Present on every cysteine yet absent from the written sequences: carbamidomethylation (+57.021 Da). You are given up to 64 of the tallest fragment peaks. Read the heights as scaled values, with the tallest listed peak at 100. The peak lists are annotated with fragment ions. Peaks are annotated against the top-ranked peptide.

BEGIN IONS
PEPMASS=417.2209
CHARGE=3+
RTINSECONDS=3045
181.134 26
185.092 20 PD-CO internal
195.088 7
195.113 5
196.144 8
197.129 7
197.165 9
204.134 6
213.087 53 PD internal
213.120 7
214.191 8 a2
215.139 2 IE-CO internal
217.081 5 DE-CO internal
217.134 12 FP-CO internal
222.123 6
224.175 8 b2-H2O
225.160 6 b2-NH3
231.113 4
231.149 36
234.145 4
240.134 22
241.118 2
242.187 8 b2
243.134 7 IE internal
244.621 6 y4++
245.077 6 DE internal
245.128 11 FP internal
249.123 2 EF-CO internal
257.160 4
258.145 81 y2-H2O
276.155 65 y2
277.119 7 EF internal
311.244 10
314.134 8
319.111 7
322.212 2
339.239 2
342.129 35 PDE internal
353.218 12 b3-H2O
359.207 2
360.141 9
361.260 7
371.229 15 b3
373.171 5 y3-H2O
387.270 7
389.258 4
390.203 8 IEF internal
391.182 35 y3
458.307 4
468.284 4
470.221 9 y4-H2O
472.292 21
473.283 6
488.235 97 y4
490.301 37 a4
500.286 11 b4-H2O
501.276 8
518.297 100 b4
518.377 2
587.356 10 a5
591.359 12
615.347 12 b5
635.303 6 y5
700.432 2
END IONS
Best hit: KIEFPFPDEK [99%]
Chemical formula: C60H88N12O17
Precursor mass error: +1.5 ppm
Intensity explained: 72%
Backbone bonds with an ion: 7 of 9
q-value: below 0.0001
Source protein: 26S proteasome regulatory subunit 4 homolog (LMXM_13_1090, E9APD3)
Location: 348-357
Precursor neutral mass: 1248.641 Da

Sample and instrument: The sample was sourced from Leishmania mexicana MHOM/GT/2001/U1103. Recorded for this sample: strain: MHOM/GT/2001/U1103 Cas9 T7; material: flagellar skeletons (axonemes) of promastigotes; genotype: parental (Cas9 T7); extract: detergent- and salt-insoluble flagellar skeleton fraction. Enzymatic digestion was performed using trypsin. Instrument: Q Exactive; fragmentation: HCD.